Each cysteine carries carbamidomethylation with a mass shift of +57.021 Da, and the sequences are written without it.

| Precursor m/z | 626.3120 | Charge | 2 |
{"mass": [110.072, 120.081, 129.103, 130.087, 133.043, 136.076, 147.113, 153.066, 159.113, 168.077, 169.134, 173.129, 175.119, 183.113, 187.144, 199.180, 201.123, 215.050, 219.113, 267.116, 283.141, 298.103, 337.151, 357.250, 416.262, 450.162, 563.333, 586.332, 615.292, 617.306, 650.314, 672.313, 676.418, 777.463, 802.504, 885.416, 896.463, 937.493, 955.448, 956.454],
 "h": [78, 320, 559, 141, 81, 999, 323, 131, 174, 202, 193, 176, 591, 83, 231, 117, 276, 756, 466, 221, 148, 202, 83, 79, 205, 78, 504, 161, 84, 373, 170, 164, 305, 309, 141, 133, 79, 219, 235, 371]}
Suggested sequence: QGECTIFAAVR [near certain]
Modifications: only the fixed ones | Mass error: +1.3 ppm | Cleavages seen: 6 of 10 | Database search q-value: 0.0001 | From protein: Mediator of RNA polymerase II transcription subunit 14 (MED14, O60244) | Protein positions: 1430-1440 | Order not fixed by the main ion series: Q1-E3, A8-V10
Peak assignments: y1 = 175.119; y4 = 416.262; y5 = 563.333; y6 = 676.418; y7 = 777.463; y8 = 937.493; b2-H2O = 168.077; b3-NH3 = 298.103; precursor-H2O++ = 617.306; imm F = 120.081; imm C(cam) = 133.043

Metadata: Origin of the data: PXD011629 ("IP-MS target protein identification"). Recorded for this sample: material: SDS-PAGE gel band of immunoprecipitate; treatment: immunoprecipitation with monoclonal antibody; extract: antibody pull-down, in-gel digest. The sample was digested using trypsin. Fragmented using HCD.